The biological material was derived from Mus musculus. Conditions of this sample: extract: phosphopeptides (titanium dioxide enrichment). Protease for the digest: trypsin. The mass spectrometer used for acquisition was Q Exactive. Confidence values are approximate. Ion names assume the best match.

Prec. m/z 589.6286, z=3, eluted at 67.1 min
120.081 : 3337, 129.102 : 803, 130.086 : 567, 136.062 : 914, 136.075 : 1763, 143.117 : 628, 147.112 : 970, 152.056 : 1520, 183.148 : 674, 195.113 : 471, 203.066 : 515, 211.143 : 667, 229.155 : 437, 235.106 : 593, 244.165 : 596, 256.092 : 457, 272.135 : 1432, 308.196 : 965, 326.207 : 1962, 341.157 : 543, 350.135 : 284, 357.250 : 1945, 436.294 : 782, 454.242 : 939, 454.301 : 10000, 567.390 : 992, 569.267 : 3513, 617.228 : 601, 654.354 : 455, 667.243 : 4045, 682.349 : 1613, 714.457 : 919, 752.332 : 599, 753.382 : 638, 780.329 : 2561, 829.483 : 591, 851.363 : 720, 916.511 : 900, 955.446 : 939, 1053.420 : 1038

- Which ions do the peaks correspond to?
  120.081 -> Imm-F | 129.102 -> y1-18 | 130.086 -> y1-17 | 147.112 -> y1 | 183.148 -> int LP-28 | 195.113 -> int PP | 203.066 -> int SD | 211.143 -> int LP | 272.135 -> b2 | 308.196 -> int LPP | 341.157 -> b3-98 | 350.135 -> int SDF | 357.250 -> y3 | 436.294 -> y4-18 | 454.242 -> b4-98 | 454.301 -> y4 | 567.390 -> y5 | 569.267 -> b5-98 | 667.243 -> b5 | 682.349 -> b6-98 | 714.457 -> y6 | 752.332 -> a6 | 753.382 -> b7-98 | 780.329 -> b6 | 829.483 -> y7 | 851.363 -> b7 | 916.511 -> y8 | 955.446 -> b9-98 | 1053.420 -> b9

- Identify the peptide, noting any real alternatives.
  1) RDS[Phospho]LDLASDFLPPIK, firm, 99%

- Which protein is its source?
  Aquaporin-4 (Aqp4, A0A5F8MQ17), residues 311 to 325.

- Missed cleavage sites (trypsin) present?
  1, on the C-terminal side of R1.

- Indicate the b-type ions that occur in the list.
  b2, b5, b6, b7 and b9.